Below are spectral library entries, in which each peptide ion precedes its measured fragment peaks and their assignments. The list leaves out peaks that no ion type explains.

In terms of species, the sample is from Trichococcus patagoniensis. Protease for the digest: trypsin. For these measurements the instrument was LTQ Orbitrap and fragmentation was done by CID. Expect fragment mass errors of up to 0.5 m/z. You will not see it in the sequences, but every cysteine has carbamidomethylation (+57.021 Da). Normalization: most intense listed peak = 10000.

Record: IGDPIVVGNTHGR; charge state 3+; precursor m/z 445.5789
174.98,728 [y_1] 285.99,1280 [b_3] 321.25,759 [y_6^2] 350.60,1911 [y_10^3] 383.10,629 [b_4]
433.05,1732 [b_9^2] 470.30,1065 [y_4] 476.73,1148 [y_9^2] 525.41,8381 [y_10^2] 582.86,5825 [y_11^2]
611.13,10000 [y_12^2] 641.18,1481 [y_6] 740.41,966 [y_7]
Reliability: 99%